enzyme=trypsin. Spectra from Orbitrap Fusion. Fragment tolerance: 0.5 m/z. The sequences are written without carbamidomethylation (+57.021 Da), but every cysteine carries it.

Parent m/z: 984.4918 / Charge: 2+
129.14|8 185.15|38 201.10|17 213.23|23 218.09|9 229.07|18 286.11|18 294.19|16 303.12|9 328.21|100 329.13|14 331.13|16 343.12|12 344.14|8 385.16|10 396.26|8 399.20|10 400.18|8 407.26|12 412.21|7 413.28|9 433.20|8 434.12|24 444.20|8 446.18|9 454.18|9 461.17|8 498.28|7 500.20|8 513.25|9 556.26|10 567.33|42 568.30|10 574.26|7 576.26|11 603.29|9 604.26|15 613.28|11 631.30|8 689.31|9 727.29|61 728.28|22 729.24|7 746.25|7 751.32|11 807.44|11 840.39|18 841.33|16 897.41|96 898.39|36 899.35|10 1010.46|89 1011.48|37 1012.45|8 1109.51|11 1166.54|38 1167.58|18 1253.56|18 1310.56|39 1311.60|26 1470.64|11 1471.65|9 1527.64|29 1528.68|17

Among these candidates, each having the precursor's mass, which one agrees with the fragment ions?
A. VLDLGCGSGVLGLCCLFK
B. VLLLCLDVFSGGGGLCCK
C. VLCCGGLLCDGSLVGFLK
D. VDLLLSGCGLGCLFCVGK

Choice A, VLDLGCGSGVLGLCCLFK. The b and y ion matches total 16 for A, 2 for B, 2 for C and 4 for D.

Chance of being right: 99%
Ion assignments: {"y2": 294.19, "y3": 407.26, "y4": 567.33, "y5": 727.29, "y6": 840.39, "y7": 897.41, "y8": 1010.46, "y9": 1109.51, "y10": 1166.54, "y11": 1253.56, "y12": 1310.56, "y13": 1470.64, "y14": 1527.64, "b2": 213.23, "b3": 328.21, "b5": 498.28, "y1-H2O": 129.14, "a2": 185.15, "a4": 413.28, "y4 isotope": 568.30, "y5 isotope": 728.28, "y7 isotope": 898.39, "y8 isotope": 1011.48, "y10 isotope": 1167.58, "y12 isotope": 1311.60, "y13 isotope": 1471.65, "y14 isotope": 1528.68}